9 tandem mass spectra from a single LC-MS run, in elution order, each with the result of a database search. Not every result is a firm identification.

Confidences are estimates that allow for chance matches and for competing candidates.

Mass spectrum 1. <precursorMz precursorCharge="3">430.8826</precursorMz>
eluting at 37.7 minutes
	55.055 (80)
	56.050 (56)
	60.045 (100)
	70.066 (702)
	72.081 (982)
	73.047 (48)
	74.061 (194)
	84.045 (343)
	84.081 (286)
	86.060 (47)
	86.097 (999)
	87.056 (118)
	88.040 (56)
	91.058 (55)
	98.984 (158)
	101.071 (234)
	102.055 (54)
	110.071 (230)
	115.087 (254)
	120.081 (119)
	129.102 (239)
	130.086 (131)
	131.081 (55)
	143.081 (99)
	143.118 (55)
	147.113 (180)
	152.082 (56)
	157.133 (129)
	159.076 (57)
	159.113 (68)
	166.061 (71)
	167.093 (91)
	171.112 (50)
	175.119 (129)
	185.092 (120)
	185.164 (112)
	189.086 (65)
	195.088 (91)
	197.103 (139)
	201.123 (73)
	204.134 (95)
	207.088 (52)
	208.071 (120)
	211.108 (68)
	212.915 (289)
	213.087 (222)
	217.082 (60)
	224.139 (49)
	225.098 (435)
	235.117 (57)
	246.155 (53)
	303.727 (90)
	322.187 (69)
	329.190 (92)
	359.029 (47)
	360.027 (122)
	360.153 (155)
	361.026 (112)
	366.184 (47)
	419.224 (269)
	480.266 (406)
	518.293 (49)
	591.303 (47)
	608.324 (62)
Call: SHPDFVQPHAR
ID confidence: 99%
Formula: C57H83N19O16 | Calculated monoisotopic mass: 1289.6265 Da | Share of listed intensity explained: 45% | Bonds covered: 5 of 10 | Protein: Methionine--tRNA ligase (metG, A0A3F3HG39) | Location: 188-198
Annotated peaks: y_1 = 175.119; y_2 = 246.155; y_4 = 480.266; y_5 = 608.324; b_2 = 225.098; y_3-NH3 = 366.184; y_5-NH3 = 591.303; y_7-NH3++ = 419.224; b_2-H2O = 207.088; a_1 = 60.045; a_2 = 197.103; internal PDF = 360.153; Imm-P = 70.066; Imm-V = 72.081; Imm-Q-NH3 = 84.045; Imm-D = 88.040; Imm-Q = 101.071; Imm-H = 110.071; Imm-F = 120.081

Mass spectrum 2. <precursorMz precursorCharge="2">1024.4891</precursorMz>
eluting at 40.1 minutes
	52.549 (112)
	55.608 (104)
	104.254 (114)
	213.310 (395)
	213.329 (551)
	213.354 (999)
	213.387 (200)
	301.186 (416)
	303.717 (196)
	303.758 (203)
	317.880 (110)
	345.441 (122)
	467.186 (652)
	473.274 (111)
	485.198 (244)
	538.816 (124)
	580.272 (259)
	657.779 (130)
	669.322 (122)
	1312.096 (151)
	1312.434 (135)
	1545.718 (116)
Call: [Gln->pyro-Glu]-QQSGTLAAEDSTVQNPHPGK
ID confidence: 60%
Annotated peaks: y_3 = 301.186; b_5 = 485.198; b_7 = 669.322; b_5-H2O = 467.186; b_6-H2O = 580.272

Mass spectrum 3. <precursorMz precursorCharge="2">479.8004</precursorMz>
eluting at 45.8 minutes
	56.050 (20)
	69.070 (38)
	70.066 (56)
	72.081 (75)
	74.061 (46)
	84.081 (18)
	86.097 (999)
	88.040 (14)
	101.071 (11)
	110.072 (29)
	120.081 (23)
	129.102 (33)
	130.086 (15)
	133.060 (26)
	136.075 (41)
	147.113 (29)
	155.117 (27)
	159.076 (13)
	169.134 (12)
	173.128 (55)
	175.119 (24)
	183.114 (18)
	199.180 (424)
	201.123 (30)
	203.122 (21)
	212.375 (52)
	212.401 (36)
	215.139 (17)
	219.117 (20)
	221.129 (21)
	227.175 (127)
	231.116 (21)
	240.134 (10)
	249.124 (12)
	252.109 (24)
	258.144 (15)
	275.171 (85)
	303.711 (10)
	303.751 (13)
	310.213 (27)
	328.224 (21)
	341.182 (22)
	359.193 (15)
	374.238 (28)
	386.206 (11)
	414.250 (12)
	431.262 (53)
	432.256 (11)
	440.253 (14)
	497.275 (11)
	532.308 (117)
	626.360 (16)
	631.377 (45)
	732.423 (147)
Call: ILTVTGVGAK
ID confidence: 99%
Formula: C43H79N11O13 | Calculated monoisotopic mass: 957.5859 Da | Share of listed intensity explained: 77% | Bonds covered: 7 of 9 | Protein: Bifunctional protein GlmU (glmU, A0ABN9YRC3) | Location: 49-58
Annotated peaks: y_1 = 147.113; y_3 = 275.171; y_4 = 374.238; y_5 = 431.262; y_6 = 532.308; y_7 = 631.377; y_8 = 732.423; b_2 = 227.175; b_3 = 328.224; y_1-H2O = 129.102; y_1-NH3 = 130.086; y_2-NH3 = 201.123; y_3-NH3 = 258.144; y_9-H2O++ = 414.250; b_3-H2O = 310.213; a_2 = 199.180; internal TG = 159.076; internal LT = 215.139; internal TVTG = 359.193; Imm-V = 72.081; Imm-T = 74.061; Imm-K-NH3 = 84.081; Imm-L/I = 86.097

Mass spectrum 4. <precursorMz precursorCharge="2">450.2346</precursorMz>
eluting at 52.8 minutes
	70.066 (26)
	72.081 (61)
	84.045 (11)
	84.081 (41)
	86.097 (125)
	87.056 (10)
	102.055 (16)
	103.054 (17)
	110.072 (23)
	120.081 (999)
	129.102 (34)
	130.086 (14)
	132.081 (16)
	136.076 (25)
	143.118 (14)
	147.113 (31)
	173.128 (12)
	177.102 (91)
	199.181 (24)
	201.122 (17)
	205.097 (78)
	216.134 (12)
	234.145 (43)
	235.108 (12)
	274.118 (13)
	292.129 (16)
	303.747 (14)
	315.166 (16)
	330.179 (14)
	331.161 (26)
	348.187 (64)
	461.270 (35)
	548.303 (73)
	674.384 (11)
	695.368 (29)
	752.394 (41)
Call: FGFSLNSK
ID confidence: 99%
Formula: C42H62N10O12 | Calculated monoisotopic mass: 898.4549 Da | Share of listed intensity explained: 88% | Bonds covered: 7 of 7 | Protein: Integral membrane protein (FTRO_0031460, A0A3F3H0M9) | Location: 131-138
Annotated peaks: y_1 = 147.113; y_2 = 234.145; y_3 = 348.187; y_4 = 461.270; y_5 = 548.303; y_6 = 695.368; y_7 = 752.394; b_2 = 205.097; y_1-H2O = 129.102; y_1-NH3 = 130.086; y_2-H2O = 216.134; y_3-H2O = 330.179; y_3-NH3 = 331.161; a_2 = 177.102; internal SL-CO = 173.128; internal SL = 201.122; internal FS = 235.108; internal GFS-H2O = 274.118; internal GFS = 292.129; internal SLN = 315.166; Imm-K-NH3 = 84.081; Imm-L/I = 86.097; Imm-N = 87.056; Imm-F = 120.081

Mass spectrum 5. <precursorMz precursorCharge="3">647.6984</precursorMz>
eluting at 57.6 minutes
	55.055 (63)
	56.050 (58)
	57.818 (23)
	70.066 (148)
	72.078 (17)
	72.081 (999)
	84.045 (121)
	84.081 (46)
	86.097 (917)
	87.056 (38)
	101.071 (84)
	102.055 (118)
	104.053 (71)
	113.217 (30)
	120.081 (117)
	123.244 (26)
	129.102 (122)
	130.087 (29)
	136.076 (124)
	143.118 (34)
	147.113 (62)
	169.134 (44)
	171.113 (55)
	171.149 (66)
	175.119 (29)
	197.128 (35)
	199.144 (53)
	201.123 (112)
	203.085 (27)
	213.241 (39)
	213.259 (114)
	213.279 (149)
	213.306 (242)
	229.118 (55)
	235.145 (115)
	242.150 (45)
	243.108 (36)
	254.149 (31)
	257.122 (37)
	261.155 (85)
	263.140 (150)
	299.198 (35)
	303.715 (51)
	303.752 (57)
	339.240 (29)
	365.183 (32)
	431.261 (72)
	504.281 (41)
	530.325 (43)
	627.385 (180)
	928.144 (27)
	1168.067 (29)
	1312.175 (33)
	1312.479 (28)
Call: VYIQQNQLVVEPVGLNK
ID confidence: 90%
Formula: C88H145N23O26 | Calculated monoisotopic mass: 1940.0731 Da | Share of listed intensity explained: 76% | Bonds covered: 7 of 16 | Protein: Bacterial Pleckstrin homology domain-containing protein (FTRO_0012860, A0A3F3HC67) | Location: 5-21
Annotated peaks: y_1 = 147.113; y_2 = 261.155; y_4 = 431.261; y_5 = 530.325; y_6 = 627.385; b_2 = 263.140; b_4 = 504.281; y_1-H2O = 129.102; y_1-NH3 = 130.087; a_2 = 235.145; internal GL-CO = 143.118; internal PV-CO = 169.134; internal GL = 171.113; internal VV-CO = 171.149; internal PV = 197.128; internal VV = 199.144; internal VE-CO = 201.123; internal VE = 229.118; internal IQ = 242.150; internal QN = 243.108; internal PVG = 254.149; internal QQ = 257.122; Imm-P = 70.066; Imm-V = 72.081; Imm-E-H2O = 84.045; Imm-K-NH3 = 84.081; Imm-L/I = 86.097; Imm-N = 87.056; Imm-Q = 101.071; Imm-E = 102.055; Imm-Y = 136.076

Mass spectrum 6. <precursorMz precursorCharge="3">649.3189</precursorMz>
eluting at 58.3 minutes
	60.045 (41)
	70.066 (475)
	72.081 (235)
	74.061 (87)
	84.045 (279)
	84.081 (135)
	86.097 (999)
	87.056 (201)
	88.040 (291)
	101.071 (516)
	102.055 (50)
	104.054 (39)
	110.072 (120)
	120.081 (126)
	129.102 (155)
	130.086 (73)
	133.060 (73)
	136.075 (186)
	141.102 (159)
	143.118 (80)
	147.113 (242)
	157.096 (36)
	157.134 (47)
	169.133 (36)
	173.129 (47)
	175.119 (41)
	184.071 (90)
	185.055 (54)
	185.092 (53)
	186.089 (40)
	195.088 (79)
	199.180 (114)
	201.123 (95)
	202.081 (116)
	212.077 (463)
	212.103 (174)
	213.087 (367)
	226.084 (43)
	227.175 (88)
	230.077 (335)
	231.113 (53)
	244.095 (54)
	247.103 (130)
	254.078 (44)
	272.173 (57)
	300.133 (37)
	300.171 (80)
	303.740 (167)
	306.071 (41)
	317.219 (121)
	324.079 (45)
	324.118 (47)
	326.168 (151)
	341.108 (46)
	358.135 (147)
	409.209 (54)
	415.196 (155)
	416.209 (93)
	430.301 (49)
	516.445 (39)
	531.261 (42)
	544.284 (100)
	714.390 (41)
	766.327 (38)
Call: NDQPDIYNNAAHYLGIK
ID confidence: 90%
Formula: C86H128N24O28 | Calculated monoisotopic mass: 1944.9330 Da | Share of listed intensity explained: 54% | Bonds covered: 5 of 16
Annotated peaks: y_1 = 147.113; y_1++ = 74.061; y_3 = 317.219; y_4 = 430.301; b_2 = 230.077; b_3 = 358.135; y_1-H2O = 129.102; y_1-NH3 = 130.086; b_3-NH3 = 341.108; a_1 = 87.056; a_2 = 202.081; internal PDI = 326.168; Imm-P = 70.066; Imm-Q-NH3 = 84.045; Imm-K-NH3 = 84.081; Imm-L/I = 86.097; Imm-D = 88.040; Imm-Q = 101.071; Imm-H = 110.072; Imm-Y = 136.075

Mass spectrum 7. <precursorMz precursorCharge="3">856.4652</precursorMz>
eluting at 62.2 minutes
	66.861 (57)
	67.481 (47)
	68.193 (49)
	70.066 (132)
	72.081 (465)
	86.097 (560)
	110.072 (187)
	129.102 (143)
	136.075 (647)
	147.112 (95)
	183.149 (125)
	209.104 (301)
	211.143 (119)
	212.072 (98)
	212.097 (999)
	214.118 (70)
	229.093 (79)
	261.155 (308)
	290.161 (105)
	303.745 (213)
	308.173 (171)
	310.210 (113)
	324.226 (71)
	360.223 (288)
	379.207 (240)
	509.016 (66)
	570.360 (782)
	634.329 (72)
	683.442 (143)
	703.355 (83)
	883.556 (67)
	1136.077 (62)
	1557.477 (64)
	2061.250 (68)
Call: HAVAPTGSISYVNNTTASLLPIVNK
ID confidence: 90%
Formula: C114H187N31O36 | Calculated monoisotopic mass: 2566.3755 Da | Share of listed intensity explained: 76% | Bonds covered: 10 of 24 | Protein: Ribonucleoside-diphosphate reductase (FTRO_0060910, A0A3F3H4H7) | Location: 578-602
Annotated peaks: y_1 = 147.112; y_2 = 261.155; y_3 = 360.223; y_5 = 570.360; y_6 = 683.442; y_8 = 883.556; b_2 = 209.104; b_3 = 308.173; b_4 = 379.207; b_7 = 634.329; y_1-H2O = 129.102; b_3-H2O = 290.161; b_8-H2O = 703.355; internal LP-CO = 183.149; internal LP = 211.143; internal VN = 214.118; internal NN = 229.093; internal PIV = 310.210; internal LLP = 324.226; Imm-P = 70.066; Imm-V = 72.081; Imm-L/I = 86.097; Imm-H = 110.072; Imm-Y = 136.075

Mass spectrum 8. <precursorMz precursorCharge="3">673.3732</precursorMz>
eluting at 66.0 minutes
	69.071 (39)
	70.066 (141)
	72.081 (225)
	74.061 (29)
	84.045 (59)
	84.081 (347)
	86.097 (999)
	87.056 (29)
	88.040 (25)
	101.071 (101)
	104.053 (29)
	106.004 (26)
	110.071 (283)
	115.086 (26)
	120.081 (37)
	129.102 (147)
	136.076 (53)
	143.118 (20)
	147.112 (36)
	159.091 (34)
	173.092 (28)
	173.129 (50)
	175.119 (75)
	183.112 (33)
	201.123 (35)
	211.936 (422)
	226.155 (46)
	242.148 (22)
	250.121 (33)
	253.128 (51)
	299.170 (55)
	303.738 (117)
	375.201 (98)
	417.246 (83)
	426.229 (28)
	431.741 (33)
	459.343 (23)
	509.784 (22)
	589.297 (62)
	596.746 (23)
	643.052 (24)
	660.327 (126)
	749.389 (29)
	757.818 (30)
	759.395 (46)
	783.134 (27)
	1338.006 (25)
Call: KPDLSAHLVGLQVAGDLER
ID confidence: 99%
Formula: C88H148N26O28 | Calculated monoisotopic mass: 2017.0956 Da | Share of listed intensity explained: 69% | Bonds covered: 9 of 18 | Protein: Small ribosomal subunit protein uS3 (rpsC, A0A3F3H220) | Location: 116-134
Annotated peaks: y_1 = 175.119; y_3 = 417.246; y_5 = 589.297; y_6 = 660.327; y_7 = 759.395; b_2 = 226.155; b_7 = 749.389; b_7++ = 375.201; b_8++ = 431.741; b_10++ = 509.784; internal LS-CO = 173.129; internal LS-H2O = 183.112; internal LS = 201.123; internal LQ = 242.148; internal GLQ = 299.170; Imm-P = 70.066; Imm-V = 72.081; Imm-E-H2O = 84.045; Imm-K-NH3 = 84.081; Imm-L/I = 86.097; Imm-D = 88.040; Imm-Q = 101.071; Imm-H = 110.071

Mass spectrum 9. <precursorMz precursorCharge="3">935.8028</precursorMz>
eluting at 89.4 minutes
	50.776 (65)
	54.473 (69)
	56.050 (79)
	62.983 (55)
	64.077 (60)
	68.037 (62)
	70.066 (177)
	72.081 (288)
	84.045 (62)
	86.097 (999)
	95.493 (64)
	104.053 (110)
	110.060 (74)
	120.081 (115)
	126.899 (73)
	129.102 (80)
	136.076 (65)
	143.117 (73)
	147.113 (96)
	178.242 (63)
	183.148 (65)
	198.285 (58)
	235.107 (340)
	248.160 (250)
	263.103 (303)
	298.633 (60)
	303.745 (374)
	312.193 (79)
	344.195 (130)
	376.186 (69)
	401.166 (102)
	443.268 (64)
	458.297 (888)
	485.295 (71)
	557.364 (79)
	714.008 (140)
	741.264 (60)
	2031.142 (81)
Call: DFIGDEPFVVLLGDDLMQDEVPLTK
ID confidence: 90%
Formula: C127H197N27O42S | Calculated monoisotopic mass: 2804.3830 Da | Share of listed intensity explained: 71% | Bonds covered: 6 of 24 | Protein: UTP--glucose-1-phosphate uridylyltransferase (galU, A0A3F3H6T5) | Location: 118-142
Annotated peaks: y_1 = 147.113; y_2 = 248.160; y_4 = 458.297; y_5 = 557.364; b_2 = 263.103; b_3 = 376.186; y_1-H2O = 129.102; a_2 = 235.107; internal PLT = 312.193; internal PFV = 344.195; internal LGDD = 401.166; internal PFVV = 443.268; Imm-P = 70.066; Imm-V = 72.081; Imm-E-H2O = 84.045; Imm-L/I = 86.097; Imm-M = 104.053; Imm-F = 120.081

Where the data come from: The sample was prepared from Fructobacillus tropaeoli. Conditions of this sample: strain: CRL 2034; material: cell-free extract; medium: MRSf; time: 24 h growth; extract: size-exclusion chromatography selenium peak fraction, trypsin digest. The protease used was trypsin. Measured on Q Exactive HF (HCD).